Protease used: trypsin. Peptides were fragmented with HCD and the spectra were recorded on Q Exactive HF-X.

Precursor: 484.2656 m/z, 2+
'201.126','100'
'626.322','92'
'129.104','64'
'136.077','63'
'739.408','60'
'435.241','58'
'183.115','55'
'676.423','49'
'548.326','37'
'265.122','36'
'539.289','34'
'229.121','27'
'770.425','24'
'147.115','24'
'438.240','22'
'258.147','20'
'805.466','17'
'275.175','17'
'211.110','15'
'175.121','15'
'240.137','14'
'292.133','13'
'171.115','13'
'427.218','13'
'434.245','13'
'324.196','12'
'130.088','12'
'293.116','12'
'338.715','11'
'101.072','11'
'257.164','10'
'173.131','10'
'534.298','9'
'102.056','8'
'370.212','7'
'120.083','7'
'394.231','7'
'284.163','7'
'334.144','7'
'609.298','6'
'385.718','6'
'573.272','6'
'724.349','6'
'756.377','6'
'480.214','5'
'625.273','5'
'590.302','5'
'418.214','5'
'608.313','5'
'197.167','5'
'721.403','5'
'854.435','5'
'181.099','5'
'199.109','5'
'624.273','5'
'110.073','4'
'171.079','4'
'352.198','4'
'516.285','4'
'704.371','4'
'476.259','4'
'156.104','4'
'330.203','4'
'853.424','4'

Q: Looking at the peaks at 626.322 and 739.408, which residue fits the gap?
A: Taking the difference yields 113.086, in agreement with leucine or isoleucine (L/I), residue mass 113.084.

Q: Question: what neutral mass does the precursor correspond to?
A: It is 966.517 Da, since (m/z − 1.00728) × 2 gives that value.

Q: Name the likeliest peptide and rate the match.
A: {"EVLSTYQK": "almost certain, 99%"}

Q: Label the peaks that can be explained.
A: 101.072 -> imm Q, 102.056 -> a1, 129.104 -> y1-H2O, 130.088 -> y1-NH3, 136.077 -> imm Y, 147.115 -> y1, 201.126 -> a2, 211.110 -> b2-H2O, 229.121 -> b2, 257.164 -> y2-H2O, 258.147 -> y2-NH3, 265.122 -> internal TY, 275.175 -> y2, 292.133 -> internal YQ, 324.196 -> b3-H2O, 370.212 -> y6^2, 438.240 -> y3, 480.214 -> internal STYQ, 539.289 -> y4, 608.313 -> y5-H2O, 609.298 -> y5-NH3, 626.322 -> y5, 721.403 -> y6-H2O, 739.408 -> y6

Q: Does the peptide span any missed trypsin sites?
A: No.